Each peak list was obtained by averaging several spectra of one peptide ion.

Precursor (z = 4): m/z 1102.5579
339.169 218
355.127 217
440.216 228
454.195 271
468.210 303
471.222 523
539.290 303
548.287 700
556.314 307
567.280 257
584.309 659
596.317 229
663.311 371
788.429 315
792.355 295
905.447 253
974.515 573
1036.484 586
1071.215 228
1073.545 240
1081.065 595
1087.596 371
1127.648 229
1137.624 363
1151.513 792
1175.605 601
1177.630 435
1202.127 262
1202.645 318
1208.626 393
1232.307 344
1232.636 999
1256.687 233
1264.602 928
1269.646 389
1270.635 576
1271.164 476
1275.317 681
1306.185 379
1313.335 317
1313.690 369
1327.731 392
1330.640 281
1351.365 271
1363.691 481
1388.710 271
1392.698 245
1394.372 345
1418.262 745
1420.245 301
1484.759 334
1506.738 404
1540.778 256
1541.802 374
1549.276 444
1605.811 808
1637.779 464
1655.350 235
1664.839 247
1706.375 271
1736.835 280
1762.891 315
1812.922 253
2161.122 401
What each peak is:
y4+: 548.29
y5+ +D: 663.31
y6+ +E: 792.36
y7+ +L: 905.45
y8+ +M: 1036.48
y9+ +D: 1151.51
y10+ +I: 1264.60
y11+ +K: 1392.70
y12+ +N: 1506.74
y13+ +M: 1637.78
y14+ +V: 1736.84
y18+: 2161.12
y18++: 1081.07
y19++ +I: 1137.62
y20++ +E: 1202.13
y22++ +AH: 1306.19
y23++ +D: 1363.69
y24++ +I: 1420.25
y25++ +E: 1484.76
y26++ +E: 1549.28
y27++ +L: 1605.81
y28++ +V: 1655.35
y30++ +NT: 1762.89
y30+++: 1175.61
y31+++ +V: 1208.63
y32+++ +A: 1232.31
y33+++ +E: 1275.32
b4+: 471.22
b5+ +I: 584.31
y26-NH3++: 1540.78
b3-H2O+: 339.17
b4-NH3+: 454.20
b5-NH3+: 567.28
b15-NH3+: 1664.84
b23-NH3++: 1271.16
a5+: 556.31
y20++ iso1: 1202.65
y32+++ iso1: 1232.64
Proposed peptide: VQENIEAVNTVLEEIDAHEIPTLLVMNKIDMLEDFEPR
Estimated confidence: 99%
Modifications: none | Formula: C193H312N48O65S2 | Monoisotopic mass: 4406.2026 Da | Bond coverage: 26 of 37 | From protein: GTPase HflX (hflX, P25519) | Residues: 291-328

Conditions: Organism(s): Escherichia coli. Which fragmentation method? HCD.